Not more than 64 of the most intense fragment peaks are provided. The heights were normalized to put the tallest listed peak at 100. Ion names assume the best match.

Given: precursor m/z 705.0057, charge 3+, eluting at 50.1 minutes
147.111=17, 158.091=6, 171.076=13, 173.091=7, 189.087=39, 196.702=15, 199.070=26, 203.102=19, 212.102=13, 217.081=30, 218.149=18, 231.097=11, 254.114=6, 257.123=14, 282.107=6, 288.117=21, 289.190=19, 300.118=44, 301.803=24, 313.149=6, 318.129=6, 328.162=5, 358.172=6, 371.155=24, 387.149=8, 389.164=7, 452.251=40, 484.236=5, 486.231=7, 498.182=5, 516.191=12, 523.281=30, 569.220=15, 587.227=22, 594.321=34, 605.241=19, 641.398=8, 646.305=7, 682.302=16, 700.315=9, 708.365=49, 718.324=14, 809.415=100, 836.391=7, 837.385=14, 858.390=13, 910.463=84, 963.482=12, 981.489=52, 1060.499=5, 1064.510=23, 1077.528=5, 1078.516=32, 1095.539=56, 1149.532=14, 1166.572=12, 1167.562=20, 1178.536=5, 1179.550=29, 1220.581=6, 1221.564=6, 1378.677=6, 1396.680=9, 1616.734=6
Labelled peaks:
m/z 147.111: y1
m/z 218.149: y2
m/z 289.190: y3
m/z 452.251: y4
m/z 523.281: y5
m/z 594.321: y6
m/z 708.365: y7
m/z 809.415: y8
m/z 910.463: y9
m/z 981.489: y10
m/z 1095.539: y11
m/z 1166.572: y12
m/z 217.081: b2
m/z 318.129: b3
m/z 605.241: b6
m/z 718.324: b7
m/z 963.482: y10-H2O
m/z 1077.528: y11-H2O
m/z 1078.516: y11-NH3
m/z 1149.532: y12-NH3
m/z 1220.581: y13-NH3
m/z 1378.677: y15-NH3
m/z 199.070: b2-H2O
m/z 300.118: b3-H2O
m/z 387.149: b4-H2O
m/z 516.191: b5-H2O
m/z 587.227: b6-H2O
m/z 700.315: b7-H2O
m/z 858.390: b9-H2O
m/z 189.087: a2
m/z 173.091: internal TA
m/z 203.102: internal TT
m/z 257.123: internal AAN
m/z 288.117: internal SEA
m/z 328.162: internal AANA
m/z 358.172: internal TAAN
m/z 389.164: internal TSEA
Sequences that fit: {"DTTSEALGTAANATTNAAYAAK": "99%"}
PTMs: none
Calculated monoisotopic mass: 2111.9971 Da
Explained intensity: 74%
Bond coverage: 16 of 21
From protein: Uncharacterized protein (SMACR_06292, A0A8S8ZWH9)
Location: 392-413
Protein's organism: Sordaria macrospora
Precursor neutral mass: 2111.995 Da

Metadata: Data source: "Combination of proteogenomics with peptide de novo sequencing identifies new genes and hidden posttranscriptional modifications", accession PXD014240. Sample origin: Sordaria macrospora. Recorded for this sample: strain: R19027 (wild type); genotype: wild type; genome: PRJNA391581; material: mycelium; time: 7 days; medium: BMM liquid medium; method: trypsin digestion, pH 8. Protease used: trypsin.